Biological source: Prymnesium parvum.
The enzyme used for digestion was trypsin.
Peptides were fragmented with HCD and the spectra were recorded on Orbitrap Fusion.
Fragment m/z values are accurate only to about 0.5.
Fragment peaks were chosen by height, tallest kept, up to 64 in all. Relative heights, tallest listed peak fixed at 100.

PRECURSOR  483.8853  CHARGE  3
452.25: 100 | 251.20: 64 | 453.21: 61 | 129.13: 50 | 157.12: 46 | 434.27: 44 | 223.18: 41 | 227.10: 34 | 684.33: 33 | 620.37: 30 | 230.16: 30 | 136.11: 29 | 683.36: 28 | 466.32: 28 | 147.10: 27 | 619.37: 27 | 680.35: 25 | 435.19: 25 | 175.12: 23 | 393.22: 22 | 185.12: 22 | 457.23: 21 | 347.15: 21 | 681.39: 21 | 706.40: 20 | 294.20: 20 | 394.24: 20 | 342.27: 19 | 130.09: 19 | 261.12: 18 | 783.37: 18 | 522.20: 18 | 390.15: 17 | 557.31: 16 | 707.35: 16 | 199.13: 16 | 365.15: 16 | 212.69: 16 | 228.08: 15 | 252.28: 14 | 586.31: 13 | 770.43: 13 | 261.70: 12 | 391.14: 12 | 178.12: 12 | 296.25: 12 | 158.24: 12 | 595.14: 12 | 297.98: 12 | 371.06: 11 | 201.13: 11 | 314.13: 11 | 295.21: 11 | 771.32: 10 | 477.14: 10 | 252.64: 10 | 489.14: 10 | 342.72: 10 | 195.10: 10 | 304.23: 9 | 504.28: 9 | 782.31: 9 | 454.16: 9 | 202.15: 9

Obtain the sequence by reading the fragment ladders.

Precursor m/z 483.8853, charge 3+, neutral mass 1448.634 Da.

y ions in order from the C-terminus, measured from water plus a proton (19.018):
y1 147.10: +128.08 = K/Q
y2 294.20: +147.10 = perhaps F, or M(+15.99)
y3 457.23: +163.03 = Y
y4 586.31: +129.08 = E
y5 683.36: +97.05 = P
y6 770.43: +87.07 = S
Final y -> MH+: 679.21 = an unassigned stretch

b fragments, read from the N-terminus, starting with one proton (1.007):
b2 251.20: +250.19 = a gap that may be H + L/I, or S + Y (this step gives no order)
b3 365.15: +113.95 = N
b4 452.25: +87.10 = S
b6 680.35: +228.10 = a gap that may be D + L/I, or E + V, or M + P, or N + N (this step gives no order)

These singly charged ions give only part of the sequence: {250.19}NS{228.10}SPEY{147.10}(K/Q).

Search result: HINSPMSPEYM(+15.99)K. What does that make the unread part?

Gap 250.19 -> HI (250.143)
Gap 228.10 -> PM (228.093)
Gap 147.10 -> M(+15.99) (147.035)
Total: 1448.643 Da calculated, 1448.634 Da from the precursor.

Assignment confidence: 99%
Assignments:
- y1-H2O, 129.13
- imm Y, 136.11
- y1, 147.10
- a2, 223.18
- b4++, 227.10
- b2, 251.20
- y2, 294.20
- b3, 365.15
- b4-H2O, 434.27
- b4, 452.25
- y3, 457.23
- y4, 586.31
- b6, 680.35
- y5, 683.36
- y6, 770.43